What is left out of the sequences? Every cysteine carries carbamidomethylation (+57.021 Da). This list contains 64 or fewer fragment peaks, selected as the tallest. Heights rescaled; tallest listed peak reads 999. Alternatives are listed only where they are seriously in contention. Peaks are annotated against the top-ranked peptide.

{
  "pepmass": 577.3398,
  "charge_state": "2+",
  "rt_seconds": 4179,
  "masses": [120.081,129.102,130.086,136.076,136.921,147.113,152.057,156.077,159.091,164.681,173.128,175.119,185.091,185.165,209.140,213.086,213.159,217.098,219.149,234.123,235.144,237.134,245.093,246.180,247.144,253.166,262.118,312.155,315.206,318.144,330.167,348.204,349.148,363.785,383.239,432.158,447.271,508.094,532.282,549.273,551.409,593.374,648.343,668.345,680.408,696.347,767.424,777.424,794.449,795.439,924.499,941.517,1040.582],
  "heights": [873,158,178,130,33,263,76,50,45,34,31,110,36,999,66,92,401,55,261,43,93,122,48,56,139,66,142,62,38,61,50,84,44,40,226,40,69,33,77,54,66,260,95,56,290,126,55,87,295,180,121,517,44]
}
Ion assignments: 185.17 is a2, 120.08 is Imm-F, 941.52 is y8, 213.16 is b2, 794.45 is y7, 680.41 is y6, 147.11 is y1, 219.15 is VF-CO internal, 593.37 is y5, 383.24 is y3, 130.09 is y1-NH3, 129.10 is y1-H2O, 262.12 is FN internal, 247.14 is VF internal, 237.13 is HV internal, 924.50 is y8-NH3, 777.42 is y7-NH3, 348.20 is PLH internal, 447.27 is PLHV internal, 209.14 is HV-CO internal, 246.18 is y2, 349.15 is FNS internal, 1040.58 is y9, 234.12 is FN-CO internal, 185.09 is SP internal
Proposed peptides:
#1 LVFNSPLHVK | very strong, 99%
PTMs: none | Elemental formula: C55H88N14O13 | Calculated mass: 1152.6655 Da | Bonds covered: 8 of 9 | Source protein: sn-glycerol-3-phosphate-binding periplasmic protein UgpB (ugpB, Q1LLP2) | Species: Cupriavidus metallidurans | Neutral mass: 1152.665 Da

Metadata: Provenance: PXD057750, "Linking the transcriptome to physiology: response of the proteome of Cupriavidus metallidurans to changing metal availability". This one is from Cupriavidus metallidurans CH34. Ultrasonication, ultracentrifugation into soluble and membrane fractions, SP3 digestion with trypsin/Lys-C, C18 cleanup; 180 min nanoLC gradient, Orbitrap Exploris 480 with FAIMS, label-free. Experimental condition: medium: Tris-buffered mineral salt medium with sodium gluconate. Digestion of the proteins employed trypsin. Fragmentation by HCD; spectra measured on Orbitrap Exploris 480.